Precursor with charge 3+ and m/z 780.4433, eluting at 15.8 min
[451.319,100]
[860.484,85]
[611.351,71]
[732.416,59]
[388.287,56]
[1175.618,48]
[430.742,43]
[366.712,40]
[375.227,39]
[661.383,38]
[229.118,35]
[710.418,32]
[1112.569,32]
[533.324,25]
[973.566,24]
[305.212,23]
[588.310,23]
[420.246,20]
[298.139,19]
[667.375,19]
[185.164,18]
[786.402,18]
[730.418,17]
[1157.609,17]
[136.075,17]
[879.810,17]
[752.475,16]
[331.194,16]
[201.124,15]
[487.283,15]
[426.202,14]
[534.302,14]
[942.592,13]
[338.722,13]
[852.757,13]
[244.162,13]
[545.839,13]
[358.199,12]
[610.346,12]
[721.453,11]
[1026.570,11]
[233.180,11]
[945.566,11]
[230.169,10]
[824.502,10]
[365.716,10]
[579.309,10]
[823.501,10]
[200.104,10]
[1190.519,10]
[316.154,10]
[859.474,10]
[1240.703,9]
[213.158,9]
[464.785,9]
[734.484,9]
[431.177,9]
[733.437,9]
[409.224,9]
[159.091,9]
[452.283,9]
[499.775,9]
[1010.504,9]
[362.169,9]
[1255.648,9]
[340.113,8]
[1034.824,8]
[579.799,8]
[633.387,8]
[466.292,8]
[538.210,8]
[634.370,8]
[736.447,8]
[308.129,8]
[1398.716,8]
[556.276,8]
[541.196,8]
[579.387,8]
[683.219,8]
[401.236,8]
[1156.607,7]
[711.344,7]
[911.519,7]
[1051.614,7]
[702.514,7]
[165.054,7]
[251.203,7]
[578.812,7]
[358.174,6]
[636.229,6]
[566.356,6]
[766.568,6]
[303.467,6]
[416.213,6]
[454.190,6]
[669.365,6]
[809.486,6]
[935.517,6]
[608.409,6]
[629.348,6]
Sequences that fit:
* [+304.2071]-DIQAQIDSIVELVC[+57.0215]K[+304.2071] (confidence 99%)
Calculated monoisotopic mass: 2338.3063 Da
Error: +0.7 ppm
Bonds covered: 12 of 14
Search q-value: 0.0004
Protein match: F-box only protein 21 (FBXO21, O94952)
Position in protein: 216-230
Protein's organism: Homo sapiens
Peak labels: tag ion = 305.212; b1 = 420.246; y1 = 451.319; b2 = 533.324; y2 = 611.351; a3 = 633.387; b3 = 661.383; y3 = 710.418; b4 = 732.416; y4 = 823.501; y4 isotope = 824.502; b5 = 860.484; y5-NH3 = 935.517; a6 = 945.566; b6 = 973.566; y6 = 1051.614; b8-H2O = 1157.609; b8 = 1175.618

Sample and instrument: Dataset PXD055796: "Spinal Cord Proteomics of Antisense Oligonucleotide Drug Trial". Sample organism: Homo sapiens. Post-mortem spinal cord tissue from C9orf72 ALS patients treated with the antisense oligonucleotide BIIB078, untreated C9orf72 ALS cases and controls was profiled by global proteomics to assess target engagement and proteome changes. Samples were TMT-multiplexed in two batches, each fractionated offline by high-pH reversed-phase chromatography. Conditions of this sample: run type: fraction series; material: spinal cord tissue; extract: high-pH reversed-phase peptide fraction; fraction: 05. The proteins underwent trypsin digestion. Which instrument and fragmentation? Orbitrap Astral and HCD.